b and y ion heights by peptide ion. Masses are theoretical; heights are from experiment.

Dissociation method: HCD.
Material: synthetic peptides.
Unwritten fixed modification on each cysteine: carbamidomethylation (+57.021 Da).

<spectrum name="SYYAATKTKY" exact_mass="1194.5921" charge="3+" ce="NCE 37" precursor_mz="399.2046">
<peaks>
  <pt MZ="182.081" relInt="62" assignment="y1"/>
  <pt MZ="251.103" relInt="36" assignment="b2"/>
  <pt MZ="270.163" relInt="4" assignment="y4++"/>
  <pt MZ="310.176" relInt="100" assignment="y2"/>
  <pt MZ="320.687" relInt="21" assignment="y5++"/>
  <pt MZ="356.205" relInt="28" assignment="y6++"/>
  <pt MZ="391.724" relInt="21" assignment="y7++"/>
  <pt MZ="411.224" relInt="90" assignment="y3"/>
  <pt MZ="414.166" relInt="5" assignment="b3"/>
  <pt MZ="539.319" relInt="46" assignment="y4"/>
  <pt MZ="640.366" relInt="43" assignment="y5"/>
  <pt MZ="711.404" relInt="51" assignment="y6"/>
  <pt MZ="782.441" relInt="54" assignment="y7"/>
  <pt MZ="945.504" relInt="4" assignment="y8"/>
</peaks>
</spectrum>

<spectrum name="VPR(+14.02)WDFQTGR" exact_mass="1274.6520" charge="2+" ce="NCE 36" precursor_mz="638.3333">
<peaks>
  <pt MZ="175.119" relInt="35" assignment="y1"/>
  <pt MZ="197.128" relInt="6" assignment="b2"/>
  <pt MZ="232.140" relInt="14" assignment="y2"/>
  <pt MZ="333.188" relInt="6" assignment="y3"/>
  <pt MZ="367.245" relInt="10" assignment="b3"/>
  <pt MZ="461.247" relInt="6" assignment="y4"/>
  <pt MZ="588.799" relInt="12" assignment="y9++"/>
  <pt MZ="608.315" relInt="100" assignment="y5"/>
  <pt MZ="668.352" relInt="90" assignment="b5"/>
  <pt MZ="723.342" relInt="28" assignment="y6"/>
  <pt MZ="815.420" relInt="15" assignment="b6"/>
  <pt MZ="909.421" relInt="88" assignment="y7"/>
  <pt MZ="943.478" relInt="17" assignment="b7"/>
  <pt MZ="1044.526" relInt="4" assignment="b8"/>
  <pt MZ="1101.548" relInt="13" assignment="b9"/>
</peaks>
</spectrum>

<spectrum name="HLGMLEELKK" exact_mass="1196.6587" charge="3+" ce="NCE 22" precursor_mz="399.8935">
<peaks>
  <pt MZ="147.113" relInt="11" assignment="y1"/>
  <pt MZ="194.650" relInt="6" assignment="y3++"/>
  <pt MZ="220.110" relInt="5" assignment="b4++"/>
  <pt MZ="251.150" relInt="19" assignment="b2"/>
  <pt MZ="259.171" relInt="7" assignment="y4++"/>
  <pt MZ="275.208" relInt="10" assignment="y2"/>
  <pt MZ="276.652" relInt="3" assignment="b5++"/>
  <pt MZ="308.172" relInt="14" assignment="b3"/>
  <pt MZ="323.692" relInt="9" assignment="y5++"/>
  <pt MZ="341.173" relInt="4" assignment="b6++"/>
  <pt MZ="380.234" relInt="12" assignment="y6++"/>
  <pt MZ="388.292" relInt="23" assignment="y3"/>
  <pt MZ="405.694" relInt="1" assignment="b7++"/>
  <pt MZ="439.212" relInt="100" assignment="b4"/>
  <pt MZ="445.754" relInt="2" assignment="y7++"/>
  <pt MZ="474.265" relInt="24" assignment="y8++"/>
  <pt MZ="517.334" relInt="54" assignment="y4"/>
  <pt MZ="526.284" relInt="2" assignment="b9++"/>
  <pt MZ="530.807" relInt="21" assignment="y9++"/>
  <pt MZ="552.296" relInt="60" assignment="b5"/>
  <pt MZ="646.377" relInt="51" assignment="y5"/>
  <pt MZ="681.339" relInt="20" assignment="b6"/>
  <pt MZ="759.461" relInt="10" assignment="y6"/>
  <pt MZ="810.381" relInt="8" assignment="b7"/>
  <pt MZ="923.466" relInt="5" assignment="b8"/>
  <pt MZ="947.523" relInt="1" assignment="y8"/>
</peaks>
</spectrum>

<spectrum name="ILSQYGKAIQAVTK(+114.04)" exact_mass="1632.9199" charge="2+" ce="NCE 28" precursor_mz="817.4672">
<peaks>
  <pt MZ="227.175" relInt="11" assignment="b2"/>
  <pt MZ="261.156" relInt="44" assignment="y1"/>
  <pt MZ="314.207" relInt="2" assignment="b3"/>
  <pt MZ="362.203" relInt="100" assignment="y2"/>
  <pt MZ="442.266" relInt="4" assignment="b4"/>
  <pt MZ="461.272" relInt="14" assignment="y3"/>
  <pt MZ="532.309" relInt="11" assignment="y4"/>
  <pt MZ="551.816" relInt="2" assignment="b10++"/>
  <pt MZ="587.335" relInt="5" assignment="b11++"/>
  <pt MZ="596.838" relInt="2" assignment="y10++"/>
  <pt MZ="605.329" relInt="7" assignment="b5"/>
  <pt MZ="636.869" relInt="2" assignment="b12++"/>
  <pt MZ="660.367" relInt="6" assignment="y5"/>
  <pt MZ="660.867" relInt="1" assignment="y11++"/>
  <pt MZ="662.351" relInt="2" assignment="b6"/>
  <pt MZ="687.393" relInt="2" assignment="b13++"/>
  <pt MZ="704.383" relInt="14" assignment="y12++"/>
  <pt MZ="760.925" relInt="18" assignment="y13++"/>
  <pt MZ="773.452" relInt="2" assignment="y6"/>
  <pt MZ="790.446" relInt="4" assignment="b7"/>
  <pt MZ="844.489" relInt="5" assignment="y7"/>
  <pt MZ="861.483" relInt="11" assignment="b8"/>
  <pt MZ="972.584" relInt="3" assignment="y8"/>
  <pt MZ="974.567" relInt="15" assignment="b9"/>
  <pt MZ="1029.605" relInt="15" assignment="y9"/>
  <pt MZ="1102.625" relInt="10" assignment="b10"/>
  <pt MZ="1173.663" relInt="13" assignment="b11"/>
  <pt MZ="1192.668" relInt="11" assignment="y10"/>
  <pt MZ="1272.731" relInt="30" assignment="b12"/>
  <pt MZ="1320.727" relInt="2" assignment="y11"/>
  <pt MZ="1373.779" relInt="13" assignment="b13"/>
  <pt MZ="1407.759" relInt="10" assignment="y12"/>
</peaks>
</spectrum>

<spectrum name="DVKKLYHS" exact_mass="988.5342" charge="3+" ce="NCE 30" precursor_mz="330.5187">
<peaks>
  <pt MZ="106.050" relInt="53" assignment="y1"/>
  <pt MZ="215.103" relInt="12" assignment="b2"/>
  <pt MZ="243.109" relInt="100" assignment="y2"/>
  <pt MZ="260.132" relInt="4" assignment="y4++"/>
  <pt MZ="324.179" relInt="8" assignment="y5++"/>
  <pt MZ="388.227" relInt="77" assignment="y6++"/>
  <pt MZ="406.172" relInt="65" assignment="y3"/>
  <pt MZ="437.761" relInt="15" assignment="y7++"/>
  <pt MZ="442.753" relInt="18" assignment="b7++"/>
  <pt MZ="519.256" relInt="45" assignment="y4"/>
  <pt MZ="647.351" relInt="58" assignment="y5"/>
  <pt MZ="775.446" relInt="10" assignment="y6"/>
</peaks>
</spectrum>

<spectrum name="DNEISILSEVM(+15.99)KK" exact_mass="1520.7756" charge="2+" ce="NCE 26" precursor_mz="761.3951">
<peaks>
  <pt MZ="147.113" relInt="7" assignment="y1"/>
  <pt MZ="230.077" relInt="27" assignment="b2"/>
  <pt MZ="359.120" relInt="100" assignment="b3"/>
  <pt MZ="422.243" relInt="7" assignment="y3"/>
  <pt MZ="472.204" relInt="27" assignment="b4"/>
  <pt MZ="521.312" relInt="7" assignment="y4"/>
  <pt MZ="525.797" relInt="7" assignment="y9++"/>
  <pt MZ="559.236" relInt="13" assignment="b5"/>
  <pt MZ="582.339" relInt="20" assignment="y10++"/>
  <pt MZ="646.860" relInt="13" assignment="y11++"/>
  <pt MZ="650.354" relInt="7" assignment="y5"/>
  <pt MZ="703.882" relInt="13" assignment="y12++"/>
  <pt MZ="737.386" relInt="47" assignment="y6"/>
  <pt MZ="850.470" relInt="53" assignment="y7"/>
  <pt MZ="963.554" relInt="20" assignment="y8"/>
  <pt MZ="1050.586" relInt="93" assignment="y9"/>
  <pt MZ="1163.670" relInt="20" assignment="y10"/>
</peaks>
</spectrum>

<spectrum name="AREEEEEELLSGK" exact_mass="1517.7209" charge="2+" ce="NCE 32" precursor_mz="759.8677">
<peaks>
  <pt MZ="147.113" relInt="23" assignment="y1"/>
  <pt MZ="204.134" relInt="55" assignment="y2"/>
  <pt MZ="228.146" relInt="4" assignment="b2"/>
  <pt MZ="291.166" relInt="100" assignment="y3"/>
  <pt MZ="357.188" relInt="2" assignment="b3"/>
  <pt MZ="404.250" relInt="32" assignment="y4"/>
  <pt MZ="437.183" relInt="5" assignment="b7++"/>
  <pt MZ="486.231" relInt="6" assignment="b4"/>
  <pt MZ="501.704" relInt="17" assignment="b8++"/>
  <pt MZ="517.334" relInt="13" assignment="y5"/>
  <pt MZ="558.246" relInt="5" assignment="b9++"/>
  <pt MZ="614.788" relInt="1" assignment="b10++"/>
  <pt MZ="615.273" relInt="9" assignment="b5"/>
  <pt MZ="646.377" relInt="5" assignment="y6"/>
  <pt MZ="658.304" relInt="2" assignment="b11++"/>
  <pt MZ="744.316" relInt="14" assignment="b6"/>
  <pt MZ="775.420" relInt="4" assignment="y7"/>
  <pt MZ="873.358" relInt="22" assignment="b7"/>
  <pt MZ="904.462" relInt="3" assignment="y8"/>
  <pt MZ="1002.401" relInt="74" assignment="b8"/>
  <pt MZ="1033.505" relInt="3" assignment="y9"/>
  <pt MZ="1115.485" relInt="58" assignment="b9"/>
  <pt MZ="1162.547" relInt="2" assignment="y10"/>
  <pt MZ="1228.569" relInt="37" assignment="b10"/>
  <pt MZ="1291.590" relInt="3" assignment="y11"/>
  <pt MZ="1315.601" relInt="16" assignment="b11"/>
  <pt MZ="1372.623" relInt="10" assignment="b12"/>
</peaks>
</spectrum>

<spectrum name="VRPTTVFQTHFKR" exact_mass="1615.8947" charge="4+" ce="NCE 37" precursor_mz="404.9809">
<peaks>
  <pt MZ="175.119" relInt="100" assignment="y1"/>
  <pt MZ="256.177" relInt="43" assignment="b2"/>
  <pt MZ="294.174" relInt="30" assignment="y4++"/>
  <pt MZ="303.214" relInt="30" assignment="y2"/>
  <pt MZ="344.698" relInt="18" assignment="y5++"/>
  <pt MZ="408.727" relInt="7" assignment="y6++"/>
  <pt MZ="450.282" relInt="73" assignment="y3"/>
  <pt MZ="454.277" relInt="23" assignment="b4"/>
  <pt MZ="482.262" relInt="39" assignment="y7++"/>
  <pt MZ="531.796" relInt="5" assignment="y8++"/>
  <pt MZ="555.325" relInt="66" assignment="b5"/>
  <pt MZ="587.341" relInt="59" assignment="y4"/>
  <pt MZ="654.393" relInt="7" assignment="b6"/>
  <pt MZ="688.389" relInt="100" assignment="y5"/>
  <pt MZ="816.448" relInt="25" assignment="y6"/>
  <pt MZ="963.516" relInt="11" assignment="y7"/>
</peaks>
</spectrum>

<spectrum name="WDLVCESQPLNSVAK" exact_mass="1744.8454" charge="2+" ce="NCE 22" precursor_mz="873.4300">
<peaks>
  <pt MZ="147.113" relInt="6" assignment="y1"/>
  <pt MZ="218.150" relInt="14" assignment="y2"/>
  <pt MZ="302.114" relInt="26" assignment="b2"/>
  <pt MZ="317.218" relInt="4" assignment="y3"/>
  <pt MZ="404.250" relInt="12" assignment="y4"/>
  <pt MZ="415.198" relInt="52" assignment="b3"/>
  <pt MZ="514.266" relInt="31" assignment="b4"/>
  <pt MZ="518.293" relInt="10" assignment="y5"/>
  <pt MZ="616.801" relInt="9" assignment="y11++"/>
  <pt MZ="631.377" relInt="2" assignment="y6"/>
  <pt MZ="666.335" relInt="5" assignment="y12++"/>
  <pt MZ="674.297" relInt="10" assignment="b5"/>
  <pt MZ="722.877" relInt="21" assignment="y13++"/>
  <pt MZ="728.430" relInt="90" assignment="y7"/>
  <pt MZ="780.390" relInt="2" assignment="y14++"/>
  <pt MZ="803.339" relInt="12" assignment="b6"/>
  <pt MZ="856.489" relInt="13" assignment="y8"/>
  <pt MZ="890.371" relInt="6" assignment="b7"/>
  <pt MZ="943.521" relInt="34" assignment="y9"/>
  <pt MZ="1018.430" relInt="27" assignment="b8"/>
  <pt MZ="1072.563" relInt="27" assignment="y10"/>
  <pt MZ="1228.567" relInt="3" assignment="b10"/>
  <pt MZ="1232.594" relInt="100" assignment="y11"/>
  <pt MZ="1331.662" relInt="25" assignment="y12"/>
  <pt MZ="1342.610" relInt="5" assignment="b11"/>
  <pt MZ="1429.642" relInt="2" assignment="b12"/>
  <pt MZ="1444.746" relInt="6" assignment="y13"/>
  <pt MZ="1528.710" relInt="4" assignment="b13"/>
  <pt MZ="1559.773" relInt="2" assignment="y14"/>
  <pt MZ="1599.747" relInt="3" assignment="b14"/>
</peaks>
</spectrum>

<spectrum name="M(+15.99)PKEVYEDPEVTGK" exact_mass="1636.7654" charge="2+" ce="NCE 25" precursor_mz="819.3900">
<peaks>
  <pt MZ="147.113" relInt="4" assignment="y1"/>
  <pt MZ="204.134" relInt="14" assignment="y2"/>
  <pt MZ="245.095" relInt="6" assignment="b2"/>
  <pt MZ="305.182" relInt="28" assignment="y3"/>
  <pt MZ="373.190" relInt="9" assignment="b3"/>
  <pt MZ="404.250" relInt="10" assignment="y4"/>
  <pt MZ="502.233" relInt="10" assignment="b4"/>
  <pt MZ="601.301" relInt="16" assignment="b5"/>
  <pt MZ="617.768" relInt="7" assignment="b10++"/>
  <pt MZ="630.346" relInt="94" assignment="y6"/>
  <pt MZ="633.298" relInt="3" assignment="y11++"/>
  <pt MZ="697.346" relInt="100" assignment="y12++"/>
  <pt MZ="717.826" relInt="6" assignment="b12++"/>
  <pt MZ="745.373" relInt="10" assignment="y7"/>
  <pt MZ="745.872" relInt="7" assignment="y13++"/>
  <pt MZ="764.365" relInt="6" assignment="b6"/>
  <pt MZ="874.415" relInt="9" assignment="y8"/>
  <pt MZ="893.407" relInt="7" assignment="b7"/>
  <pt MZ="1008.434" relInt="65" assignment="b8"/>
  <pt MZ="1037.479" relInt="24" assignment="y9"/>
  <pt MZ="1136.547" relInt="21" assignment="y10"/>
  <pt MZ="1234.530" relInt="5" assignment="b10"/>
  <pt MZ="1265.590" relInt="26" assignment="y11"/>
  <pt MZ="1333.598" relInt="10" assignment="b11"/>
  <pt MZ="1393.685" relInt="7" assignment="y12"/>
  <pt MZ="1434.646" relInt="8" assignment="b12"/>
</peaks>
</spectrum>